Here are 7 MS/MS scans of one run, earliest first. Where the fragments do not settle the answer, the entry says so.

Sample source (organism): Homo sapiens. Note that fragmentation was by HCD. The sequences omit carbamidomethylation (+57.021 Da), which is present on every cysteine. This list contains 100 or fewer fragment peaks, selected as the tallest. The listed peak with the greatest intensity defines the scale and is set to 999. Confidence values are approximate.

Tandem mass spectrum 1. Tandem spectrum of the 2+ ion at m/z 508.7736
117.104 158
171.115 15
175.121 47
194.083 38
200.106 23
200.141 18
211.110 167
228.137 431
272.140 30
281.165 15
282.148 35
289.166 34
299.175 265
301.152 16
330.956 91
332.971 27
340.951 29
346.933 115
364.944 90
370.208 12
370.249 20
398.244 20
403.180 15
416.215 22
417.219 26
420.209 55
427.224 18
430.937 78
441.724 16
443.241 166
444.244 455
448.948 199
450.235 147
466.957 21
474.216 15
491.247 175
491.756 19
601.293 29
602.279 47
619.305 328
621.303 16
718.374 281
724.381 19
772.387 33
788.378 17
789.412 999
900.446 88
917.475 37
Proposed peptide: VQAVQAMNR
P(correct): 0.99
Chemical formula: C41H73N15O13S; Calculated mass: 1015.5233 Da
Fragment assignments:
internal AV 171.115
y1 175.121
internal QA 200.106
a2 200.141
b2-NH3 211.110
b2 228.137
y2-NH3 272.140
b3-H2O 281.165
b3-NH3 282.148
y2 289.166
b3 299.175
a4 370.249
b4 398.244
y3-NH3 403.180
y3 420.209
y4-NH3 474.216
y4 491.247
y5-NH3 602.279
y5 619.305
y6 718.374
y7-NH3 772.387
y7 789.412
y8-NH3 900.446
y8 917.475

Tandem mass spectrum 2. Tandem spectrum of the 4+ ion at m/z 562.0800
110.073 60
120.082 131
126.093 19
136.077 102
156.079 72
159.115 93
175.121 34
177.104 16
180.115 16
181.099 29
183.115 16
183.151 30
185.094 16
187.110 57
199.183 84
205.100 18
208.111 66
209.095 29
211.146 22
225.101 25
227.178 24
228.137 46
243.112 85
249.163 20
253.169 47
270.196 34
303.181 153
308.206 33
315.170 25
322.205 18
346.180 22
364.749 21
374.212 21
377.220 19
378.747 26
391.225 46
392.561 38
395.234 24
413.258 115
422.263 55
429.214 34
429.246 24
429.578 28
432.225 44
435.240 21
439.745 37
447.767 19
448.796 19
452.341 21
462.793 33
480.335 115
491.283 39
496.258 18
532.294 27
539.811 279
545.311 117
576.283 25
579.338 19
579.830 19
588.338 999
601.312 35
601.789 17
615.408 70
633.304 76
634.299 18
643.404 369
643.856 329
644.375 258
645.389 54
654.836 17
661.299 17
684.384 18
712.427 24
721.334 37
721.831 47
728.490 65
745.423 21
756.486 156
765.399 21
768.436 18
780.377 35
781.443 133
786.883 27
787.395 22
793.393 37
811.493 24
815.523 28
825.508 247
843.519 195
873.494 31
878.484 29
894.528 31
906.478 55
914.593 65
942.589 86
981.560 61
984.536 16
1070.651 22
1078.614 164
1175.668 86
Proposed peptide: LRPIYISVQPPSLHVLEQR
P(correct): 0.99
Chemical formula: C103H169N29O27; Calculated mass: 2244.2743 Da
Fragment assignments:
immonium H 110.073
immonium Y 136.077
internal SV-CO 159.115
y1 175.121
internal PI-CO 183.151
internal PS 185.094
internal SV 187.110
internal PI 211.146
internal VQ 228.137
b2-NH3 253.169
b2 270.196
y2 303.181
internal SVQ 315.170
b5 2+ 322.205
internal PIY 374.212
b6 2+ 378.747
y6 2+ 391.225
y10 3+ 392.561
internal PPSL 395.234
b7-H2O 2+ 413.258
b7 2+ 422.263
y3 432.225
internal PSLH 435.240
y7 2+ 447.767
a4 452.341
b8-H2O 2+ 462.793
b4 480.335
y8 2+ 491.283
internal PPSLH 532.294
y9 2+ 539.811
y4 545.311
y10-H2O 2+ 579.338
y10-NH3 2+ 579.830
y10 2+ 588.338
a5 615.408
b5 643.404
y11-NH3 2+ 643.856
y5 644.375
a6 728.490
y13 2+ 745.423
b6 756.486
y6 781.443
a7 815.523
b7-H2O 825.508
b7 843.519
y7 894.528
a8 914.593
b8 942.589
y8 981.560
b9 1070.651
y9 1078.614
y10 1175.668

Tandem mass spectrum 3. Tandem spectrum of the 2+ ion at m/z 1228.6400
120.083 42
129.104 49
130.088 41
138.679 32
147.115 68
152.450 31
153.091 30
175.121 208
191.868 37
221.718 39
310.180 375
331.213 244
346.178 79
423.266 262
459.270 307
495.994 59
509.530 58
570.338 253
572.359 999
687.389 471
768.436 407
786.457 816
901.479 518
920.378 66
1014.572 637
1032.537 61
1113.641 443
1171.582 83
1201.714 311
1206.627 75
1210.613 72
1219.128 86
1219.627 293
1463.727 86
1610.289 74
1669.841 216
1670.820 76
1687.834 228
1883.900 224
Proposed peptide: AVQAVQ[+0.9840]AMNRICVLDVDLQGVR
P(correct): 0.30
Runners-up: AVQAVQAMNRICVLDVDLQGVR isolated at M+1 (confidence 0.25); AVQ[+0.9840]AVQAMNRICVLDVDLQGVR (confidence 0.20); AVQAVQAMN[+0.9840]RICVLDVDLQGVR (confidence 0.15)
Fragment assignments for the first candidate:
y1 175.121
y3 331.213
y4 459.270
y5 572.359
y6 687.389
y7-H2O 768.436
y7 786.457
y8 901.479
y9 1014.572
y10 1113.641

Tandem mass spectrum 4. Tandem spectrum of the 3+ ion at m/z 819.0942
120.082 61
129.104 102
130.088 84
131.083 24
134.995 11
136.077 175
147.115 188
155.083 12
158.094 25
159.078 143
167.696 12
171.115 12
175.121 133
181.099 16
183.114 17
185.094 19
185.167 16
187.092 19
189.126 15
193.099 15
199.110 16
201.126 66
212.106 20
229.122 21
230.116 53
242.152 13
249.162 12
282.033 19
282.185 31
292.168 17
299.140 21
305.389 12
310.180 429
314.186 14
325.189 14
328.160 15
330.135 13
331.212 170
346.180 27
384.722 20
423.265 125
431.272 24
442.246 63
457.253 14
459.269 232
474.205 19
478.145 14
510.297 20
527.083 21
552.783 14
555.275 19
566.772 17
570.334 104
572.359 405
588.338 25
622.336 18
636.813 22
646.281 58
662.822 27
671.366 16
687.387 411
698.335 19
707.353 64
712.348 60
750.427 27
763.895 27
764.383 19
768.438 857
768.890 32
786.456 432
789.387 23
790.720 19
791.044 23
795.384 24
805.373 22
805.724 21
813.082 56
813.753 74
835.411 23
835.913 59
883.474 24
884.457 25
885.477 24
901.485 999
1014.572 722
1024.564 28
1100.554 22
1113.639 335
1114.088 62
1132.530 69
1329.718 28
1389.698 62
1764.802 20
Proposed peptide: AVQAVQAMNRICVLDVDLQGVR
P(correct): 0.90
Chemical formula: C103H179N33O32S2; Calculated mass: 2454.2835 Da
Fragment assignments:
y1-NH3 158.094
b2 171.115
y1 175.121
internal LD-CO 201.126
internal LD 229.122
internal LQ 242.152
y3-NH3 314.186
internal DVD 330.135
y3 331.212
y4-NH3 442.246
y4 459.269
y5 572.359
y6 687.387
y7 786.456
y8-H2O 883.474
y8-NH3 884.457
y15-H2O 2+ 885.477
y8 901.485
y9 1014.572
y10 1113.639

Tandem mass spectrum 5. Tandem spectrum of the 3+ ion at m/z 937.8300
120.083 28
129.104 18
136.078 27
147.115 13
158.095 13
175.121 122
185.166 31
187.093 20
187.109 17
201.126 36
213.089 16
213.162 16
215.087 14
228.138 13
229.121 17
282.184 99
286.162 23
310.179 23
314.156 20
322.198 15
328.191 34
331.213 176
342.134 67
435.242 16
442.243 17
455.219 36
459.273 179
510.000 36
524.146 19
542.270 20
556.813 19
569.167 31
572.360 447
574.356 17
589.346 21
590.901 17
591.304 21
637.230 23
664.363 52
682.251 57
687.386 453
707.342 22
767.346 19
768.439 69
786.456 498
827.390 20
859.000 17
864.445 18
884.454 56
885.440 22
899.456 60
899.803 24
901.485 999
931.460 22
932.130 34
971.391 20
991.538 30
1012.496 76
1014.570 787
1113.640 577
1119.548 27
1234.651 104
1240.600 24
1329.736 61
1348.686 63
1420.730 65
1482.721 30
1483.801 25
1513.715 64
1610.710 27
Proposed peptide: [+42.0106]-SKVAVQAVQAMNRICVLDVDLQGVR
P(correct): 0.90
Chemical formula: C119H207N37O37S2; Calculated mass: 2810.4895 Da
Fragment assignments:
y1-NH3 158.095
y1 175.121
internal VL-CO 185.166
internal LD-CO 201.126
internal VL 213.162
internal VQ 228.138
internal LD 229.121
internal VLD 328.191
y3 331.213
y4-NH3 442.243
y4 459.273
y5 572.360
y6 687.386
y7-H2O 768.439
y7 786.456
y8-NH3 884.454
y8 901.485
y9 1014.570
y10 1113.640

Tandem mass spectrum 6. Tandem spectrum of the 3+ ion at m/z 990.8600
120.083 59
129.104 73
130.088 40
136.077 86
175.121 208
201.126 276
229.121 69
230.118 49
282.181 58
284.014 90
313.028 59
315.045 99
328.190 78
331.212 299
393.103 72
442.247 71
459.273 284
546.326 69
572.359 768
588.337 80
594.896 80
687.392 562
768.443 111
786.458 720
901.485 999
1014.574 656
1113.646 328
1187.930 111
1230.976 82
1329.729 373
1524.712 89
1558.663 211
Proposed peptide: [+43.0058]-GTSKVAVQAVQAMNRICVLDVDLQGVR
P(correct): 0.90
Chemical formula: C124H216N40O40S2; Calculated mass: 2969.5539 Da
Fragment assignments:
y1 175.121
internal LD-CO 201.126
internal LD 229.121
internal VLD 328.190
y3 331.212
y4-NH3 442.247
y4 459.273
y5 572.359
y6 687.392
y7-H2O 768.443
y7 786.458
y8 901.485
y9 1014.574
y10 1113.646

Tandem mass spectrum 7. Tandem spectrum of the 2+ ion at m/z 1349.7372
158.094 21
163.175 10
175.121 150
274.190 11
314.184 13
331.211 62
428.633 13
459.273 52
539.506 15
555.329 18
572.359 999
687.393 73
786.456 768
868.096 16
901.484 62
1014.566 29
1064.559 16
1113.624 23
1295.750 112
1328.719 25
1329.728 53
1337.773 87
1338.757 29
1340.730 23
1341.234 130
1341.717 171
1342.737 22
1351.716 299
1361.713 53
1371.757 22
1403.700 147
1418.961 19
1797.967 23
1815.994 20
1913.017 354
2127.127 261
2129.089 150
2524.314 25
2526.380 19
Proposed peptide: KVAVQAVQAM[+15.9949]NRICVLDVDLQGVR
P(correct): 0.90
Chemical formula: C114H200N36O35S2; Calculated mass: 2697.4418 Da
Fragment assignments:
y1-NH3 158.094
y1 175.121
y2 274.190
y3-NH3 314.184
y3 331.211
y4 459.273
y5-NH3 555.329
y5 572.359
y6 687.393
y7 786.456
y8 901.484
y9 1014.566
y10 1113.624
prec-H2O 2+ 1340.730
prec-NH3 2+ 1341.234
b16 1797.967
b17 1913.017
b19 2127.127
b23 2524.314